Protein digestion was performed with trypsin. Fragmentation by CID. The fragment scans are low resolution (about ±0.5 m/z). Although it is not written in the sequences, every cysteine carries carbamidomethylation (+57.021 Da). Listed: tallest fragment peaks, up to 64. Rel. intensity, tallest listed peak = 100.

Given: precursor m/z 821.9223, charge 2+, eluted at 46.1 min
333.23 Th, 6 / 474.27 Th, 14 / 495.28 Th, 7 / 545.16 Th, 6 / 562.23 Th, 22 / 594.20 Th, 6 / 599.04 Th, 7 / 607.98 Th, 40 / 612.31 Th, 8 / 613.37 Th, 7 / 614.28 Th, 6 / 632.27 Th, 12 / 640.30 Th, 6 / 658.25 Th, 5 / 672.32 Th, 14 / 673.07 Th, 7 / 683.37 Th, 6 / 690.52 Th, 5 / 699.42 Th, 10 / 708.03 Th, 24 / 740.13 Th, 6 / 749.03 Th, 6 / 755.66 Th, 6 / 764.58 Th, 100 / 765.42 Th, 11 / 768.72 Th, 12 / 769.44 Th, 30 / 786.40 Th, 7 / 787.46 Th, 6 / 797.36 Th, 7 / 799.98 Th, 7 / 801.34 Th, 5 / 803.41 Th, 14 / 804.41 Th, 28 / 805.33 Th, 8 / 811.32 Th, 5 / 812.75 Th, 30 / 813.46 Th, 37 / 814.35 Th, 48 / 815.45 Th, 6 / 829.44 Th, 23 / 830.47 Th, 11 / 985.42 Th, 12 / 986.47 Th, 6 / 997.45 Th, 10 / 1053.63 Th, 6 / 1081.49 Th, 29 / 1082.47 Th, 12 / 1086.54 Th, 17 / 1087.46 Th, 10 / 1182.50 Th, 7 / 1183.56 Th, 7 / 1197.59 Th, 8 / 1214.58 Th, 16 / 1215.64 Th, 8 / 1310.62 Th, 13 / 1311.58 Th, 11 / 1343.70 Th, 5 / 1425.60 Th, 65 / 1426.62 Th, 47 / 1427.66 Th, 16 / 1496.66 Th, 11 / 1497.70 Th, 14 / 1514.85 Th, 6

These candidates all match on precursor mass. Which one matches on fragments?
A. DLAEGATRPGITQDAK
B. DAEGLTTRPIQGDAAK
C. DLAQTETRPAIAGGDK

A, namely DLAEGATRPGITQDAK.

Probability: 0.99
Labelled peaks:
333.23: y3
545.16: y5-NH3
562.23: y5
607.98: y12^2+
640.30: b7-H2O
672.32: y13^2+
708.03: y14^2+
764.58: y15^2+
786.40: a8
797.36: b8-NH3
811.32: y8-H2O
812.75: p-H2O^2+
814.35: b8
815.45: b8 13C
829.44: y8
830.47: y8 13C
985.42: y9
986.47: y9 13C
1081.49: b11
1082.47: b11 13C
1086.54: y10
1087.46: y10 13C
1182.50: b12
1183.56: b12 13C
1197.59: y12-NH3
1214.58: y12
1215.64: y12 13C
1310.62: b13
1311.58: b13 13C
1343.70: y13
1425.60: b14
1426.62: b14 13C
1496.66: b15